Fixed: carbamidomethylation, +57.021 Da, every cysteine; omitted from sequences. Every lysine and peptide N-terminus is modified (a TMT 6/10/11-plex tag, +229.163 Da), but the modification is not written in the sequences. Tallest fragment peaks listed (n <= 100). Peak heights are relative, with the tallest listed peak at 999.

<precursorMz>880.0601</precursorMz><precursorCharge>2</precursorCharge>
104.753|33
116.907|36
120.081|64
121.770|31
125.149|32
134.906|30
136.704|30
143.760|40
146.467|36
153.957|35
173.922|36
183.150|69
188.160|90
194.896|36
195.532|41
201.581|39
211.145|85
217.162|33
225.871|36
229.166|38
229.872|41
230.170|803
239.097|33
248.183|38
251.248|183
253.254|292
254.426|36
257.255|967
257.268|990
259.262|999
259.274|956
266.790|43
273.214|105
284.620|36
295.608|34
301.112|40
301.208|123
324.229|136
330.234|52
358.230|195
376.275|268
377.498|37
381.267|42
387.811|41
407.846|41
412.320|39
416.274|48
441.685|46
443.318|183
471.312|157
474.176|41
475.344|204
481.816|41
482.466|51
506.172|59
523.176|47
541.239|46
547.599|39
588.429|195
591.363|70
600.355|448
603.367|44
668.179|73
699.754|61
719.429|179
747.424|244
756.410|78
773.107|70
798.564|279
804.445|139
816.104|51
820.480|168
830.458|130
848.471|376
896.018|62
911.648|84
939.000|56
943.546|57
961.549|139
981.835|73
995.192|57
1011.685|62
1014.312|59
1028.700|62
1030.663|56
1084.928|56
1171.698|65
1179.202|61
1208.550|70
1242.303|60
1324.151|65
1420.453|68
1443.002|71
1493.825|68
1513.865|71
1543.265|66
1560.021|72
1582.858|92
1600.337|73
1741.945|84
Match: AGIEFTLPILVK (99%)
Modifications: only the fixed ones
Elemental formula: C79[13C]8H145N15[15N]2O20
Calculated monoisotopic mass: 1758.1061 Da
Precursor mass error: -0.3 ppm
Share of listed intensity explained: 36%
From protein: Lysosome-associated membrane glycoprotein 5 (MGAL_10B004099, A0A8B6HCL9)
Protein positions: 300-311
Residues whose order the peaks leave open: P8-I9
Ions assigned: intact tag = 230.17, b4 = 600.36, b6 = 848.47, y5 = 798.56, y1 = 376.28, b5 = 747.42, y2 = 475.34, y3 = 588.43, b2 = 358.23, a3 = 443.32, a5 = 719.43, a6 = 820.48, b3 = 471.31, b7 = 961.55, int(LPI) = 324.23, b6-H2O = 830.46, b1 = 301.21, a1 = 273.21, y6 = 911.65, b9 = 1171.70, imm. F = 120.08, b7-H2O = 943.55, a2 = 330.23

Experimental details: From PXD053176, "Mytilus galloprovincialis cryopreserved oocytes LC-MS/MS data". The biological source of the sample is Mytilus galloprovincialis. Sample details: material: oocytes; multiplexed conditions: seawater control, DMSO 1.5 M, ethylene glycol 1.5 M, each cryoprotectant with flash freezing or monitored slow freezing; fraction: 8. The digest was prepared with trypsin. Run on LTQ Orbitrap Elite.